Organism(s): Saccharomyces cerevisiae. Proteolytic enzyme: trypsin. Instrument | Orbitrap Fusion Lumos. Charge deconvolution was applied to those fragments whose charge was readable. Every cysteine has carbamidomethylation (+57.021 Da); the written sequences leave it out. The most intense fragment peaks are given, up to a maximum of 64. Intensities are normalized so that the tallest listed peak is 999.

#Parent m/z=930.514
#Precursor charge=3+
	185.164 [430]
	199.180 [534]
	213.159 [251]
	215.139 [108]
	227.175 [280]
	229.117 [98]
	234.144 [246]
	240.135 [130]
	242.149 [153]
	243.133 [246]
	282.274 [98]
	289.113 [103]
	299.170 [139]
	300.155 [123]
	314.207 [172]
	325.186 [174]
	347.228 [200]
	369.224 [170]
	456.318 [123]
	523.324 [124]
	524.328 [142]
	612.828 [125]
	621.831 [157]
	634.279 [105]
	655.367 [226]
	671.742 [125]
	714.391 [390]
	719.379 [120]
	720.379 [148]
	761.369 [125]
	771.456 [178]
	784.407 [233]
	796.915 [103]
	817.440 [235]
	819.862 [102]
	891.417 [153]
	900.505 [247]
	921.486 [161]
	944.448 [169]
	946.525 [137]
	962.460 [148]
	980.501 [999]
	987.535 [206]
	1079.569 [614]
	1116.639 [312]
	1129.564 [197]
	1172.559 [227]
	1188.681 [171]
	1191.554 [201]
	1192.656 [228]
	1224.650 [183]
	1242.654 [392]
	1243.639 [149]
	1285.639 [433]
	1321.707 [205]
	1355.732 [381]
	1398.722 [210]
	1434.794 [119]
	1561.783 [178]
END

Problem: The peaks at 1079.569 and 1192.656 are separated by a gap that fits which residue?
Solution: The gap equals 113.087 and corresponds to leucine or isoleucine (L/I), which has a residue mass of 113.084.

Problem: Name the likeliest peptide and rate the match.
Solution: IISTDKIESPTGIIELVYDQNLISK (confident)

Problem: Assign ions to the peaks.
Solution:
185.164	int(LV-CO)
199.180	a2
213.159	int(LV)
215.139	int(IE-CO)
227.175	b2
234.144	y2
243.133	int(IE)
314.207	b3
347.228	y3
612.828	b12-H2O²⁺
621.831	b12²⁺
771.456	b7
817.440	y7
900.505	b8
980.501	y8
987.535	b9
1079.569	y9
1192.656	y10
1224.650	b12-H2O
1242.654	b12
1321.707	y11
1355.732	b13

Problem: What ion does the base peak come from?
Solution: m/z 980.501 corresponds to y8, i.e. the last 8 residues (YDQNLISK), charge 1+.